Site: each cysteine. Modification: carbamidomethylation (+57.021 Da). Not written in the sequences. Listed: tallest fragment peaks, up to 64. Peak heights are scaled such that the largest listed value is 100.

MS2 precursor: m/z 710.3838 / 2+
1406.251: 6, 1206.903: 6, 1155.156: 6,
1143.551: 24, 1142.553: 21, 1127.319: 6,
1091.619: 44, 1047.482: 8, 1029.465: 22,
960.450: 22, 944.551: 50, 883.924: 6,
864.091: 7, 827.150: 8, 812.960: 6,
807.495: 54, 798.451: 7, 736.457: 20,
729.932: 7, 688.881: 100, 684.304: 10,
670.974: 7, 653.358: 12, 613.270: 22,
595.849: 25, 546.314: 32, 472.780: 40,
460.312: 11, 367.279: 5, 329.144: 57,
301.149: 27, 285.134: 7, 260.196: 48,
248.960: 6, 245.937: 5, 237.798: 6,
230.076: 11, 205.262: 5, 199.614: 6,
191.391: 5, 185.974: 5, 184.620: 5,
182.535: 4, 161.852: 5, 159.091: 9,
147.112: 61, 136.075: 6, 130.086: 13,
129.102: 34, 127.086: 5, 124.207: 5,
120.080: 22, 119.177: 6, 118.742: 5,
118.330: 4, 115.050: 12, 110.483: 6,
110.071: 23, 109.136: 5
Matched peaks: y1 at 147.11, b3 at 329.14, y7 at 807.50, y8 at 944.55, y2 at 260.20, y9 at 1091.62, y8++ at 472.78, y1-H2O at 129.10, y9++ at 546.31, a3 at 301.15, y10++ at 595.85, b10-H2O isotope at 1143.55, imm. H at 110.07, b8 at 960.45, imm. F at 120.08, b5 at 613.27, b9-H2O at 1029.47, b10-H2O at 1142.55, y6 at 736.46, y1-NH3 at 130.09, y11++ at 653.36, b1 at 115.05, b2 at 230.08, y4 at 460.31, b6 at 684.30, b9 at 1047.48, FH internal at 285.13, imm. Y at 136.08
Ranking: {"[+43.0058]-ADVFHAYLSLLK": "99%"}
Modifications: carbamylation on the N-terminus
Theoretical neutral mass: 1418.7558 Da
Precursor error: -1.9 ppm
Explained intensity: 73%
Cleavages seen: 10 of 11
Source protein: Cullin-associated NEDD8-dissociated protein 1 (CAND1, Q86VP6)

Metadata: The sample is from Homo sapiens. Sample details: material: cells; strain: 143B.TK- and its rho0 derivative (mixed); method: SILAC labelling, Q Exactive; silac mix: rho0 cells versus parental 143B.TK- cells; fraction: pH 4. Peptides were produced with trypsin as the protease. The experiment used HCD for fragmentation.